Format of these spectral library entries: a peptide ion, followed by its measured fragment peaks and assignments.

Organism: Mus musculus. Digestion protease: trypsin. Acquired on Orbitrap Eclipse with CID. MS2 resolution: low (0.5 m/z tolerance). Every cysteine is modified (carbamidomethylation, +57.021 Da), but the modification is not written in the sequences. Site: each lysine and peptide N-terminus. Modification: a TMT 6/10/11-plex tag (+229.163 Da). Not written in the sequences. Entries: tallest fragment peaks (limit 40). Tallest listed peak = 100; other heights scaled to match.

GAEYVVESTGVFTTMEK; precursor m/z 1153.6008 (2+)
376.30 21 y1
487.22 29 b3
622.20 12 a4 or y9^2+
636.32 14 y3
650.37 53 b4
721.39 15 a5
737.40 20 y4
749.31 68 b5
838.46 30 y5
848.50 66 b6
977.60 79 b7
985.42 56 y6
986.53 13 y6 iso1
1001.38 13 y16-18^2+
1064.41 31 b8
1084.48 17 y7
1101.50 26
1103.56 13
1106.12 13
1110.44 16
1112.45 16
1113.59 13
1121.74 100
1123.59 15 y8-18
1126.72 22
1131.99 53
1135.66 49
1141.66 38 y8
1222.55 16 b10
1242.64 32 y9
1305.77 13
1307.03 12
1321.61 38 b11
1329.59 59 y10
1330.76 16 y10 iso1
1458.66 56 y11
1557.75 54 y12
1656.77 20 y13
1819.78 19 y14
1930.79 22 b16
Match probability: 0.99